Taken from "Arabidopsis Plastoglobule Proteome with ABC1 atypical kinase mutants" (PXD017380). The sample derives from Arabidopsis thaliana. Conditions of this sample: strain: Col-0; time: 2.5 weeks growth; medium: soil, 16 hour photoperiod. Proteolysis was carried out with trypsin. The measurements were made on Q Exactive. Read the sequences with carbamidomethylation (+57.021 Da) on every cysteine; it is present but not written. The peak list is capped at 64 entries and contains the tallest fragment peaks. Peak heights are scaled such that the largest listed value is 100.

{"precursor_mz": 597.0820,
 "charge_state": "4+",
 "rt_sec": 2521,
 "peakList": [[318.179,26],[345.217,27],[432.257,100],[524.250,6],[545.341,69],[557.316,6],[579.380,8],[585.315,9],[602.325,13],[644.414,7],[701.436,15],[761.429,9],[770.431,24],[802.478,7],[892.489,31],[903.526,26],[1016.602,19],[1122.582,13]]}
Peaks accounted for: {"y4": 432.257, "y5 +I": 545.341, "y6 +V": 644.414, "y7 +G": 701.436, "y8 +T": 802.478, "y9 +T": 903.526, "y10 +L": 1016.602, "y15++": 770.431, "y17++ +PF": 892.489, "b3 +VFA": 318.179, "b6 +IGN": 602.325, "y15-H2O++": 761.429, "b6-NH3": 585.315}
Matches:
* VFAIGNPFGLDHTLTTGVISGLR (prob. 90%)
Modified residues: none; Chemical formula: C109H173N29O31; Explained intensity: 86%; Observed mass: 2384.299 Da; Order not shown by the fragments: V1-A3, I4-N6, P7-F8, G9-T13, S20-R23